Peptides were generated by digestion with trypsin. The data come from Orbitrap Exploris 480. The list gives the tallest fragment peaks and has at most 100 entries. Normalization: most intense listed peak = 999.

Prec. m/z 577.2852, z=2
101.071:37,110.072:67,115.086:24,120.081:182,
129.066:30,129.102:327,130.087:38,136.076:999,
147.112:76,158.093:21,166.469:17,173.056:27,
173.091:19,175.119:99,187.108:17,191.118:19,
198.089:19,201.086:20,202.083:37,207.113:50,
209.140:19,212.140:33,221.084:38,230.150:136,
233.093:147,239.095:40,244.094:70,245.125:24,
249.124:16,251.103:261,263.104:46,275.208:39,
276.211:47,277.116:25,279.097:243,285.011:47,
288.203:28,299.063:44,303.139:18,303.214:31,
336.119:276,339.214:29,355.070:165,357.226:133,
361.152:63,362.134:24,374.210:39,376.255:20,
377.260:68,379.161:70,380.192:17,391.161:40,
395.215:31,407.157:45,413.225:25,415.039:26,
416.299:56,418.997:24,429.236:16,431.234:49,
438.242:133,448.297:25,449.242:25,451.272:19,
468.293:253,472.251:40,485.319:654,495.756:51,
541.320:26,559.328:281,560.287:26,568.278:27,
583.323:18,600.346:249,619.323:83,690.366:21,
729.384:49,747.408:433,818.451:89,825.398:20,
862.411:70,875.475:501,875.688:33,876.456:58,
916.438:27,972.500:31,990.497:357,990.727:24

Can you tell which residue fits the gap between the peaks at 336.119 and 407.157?
Difference 71.038, in line with alanine (A) (residue mass 71.037).

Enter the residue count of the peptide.
The peptide is 10 residues long.

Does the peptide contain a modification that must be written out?
No, none.

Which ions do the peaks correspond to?
101.07 = internal-GA-CO, 129.07 = internal-GA, 129.10 = y1-H2O, 130.09 = y1-NH3, 136.08 = immonium Y, 147.11 = y1, 173.06 = internal-DG, 244.09 = internal-DGA, 251.10 = a2, 279.10 = b2, 303.21 = y2, 336.12 = b3, 374.21 = y6++, 379.16 = a4, 407.16 = b4, 416.30 = y3, 429.24 = y8-H2O++, 438.24 = y8++, 495.76 = y9++, 568.28 = prec-H2O++, 747.41 = y6, 818.45 = y7, 875.48 = y8, 972.50 = y9-H2O, 990.50 = y9

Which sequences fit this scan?
YDGALDCLRK
Confidence in the match: very strong

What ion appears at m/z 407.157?
m/z 407.157 is labelled b4, which refers to the first 4 residues (YDGA), charge 1+.

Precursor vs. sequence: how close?
We calculate m/z 577.2871, so the error is -3.4 ppm.

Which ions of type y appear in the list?
y1, y2, y3, y6, y7, y8 and y9.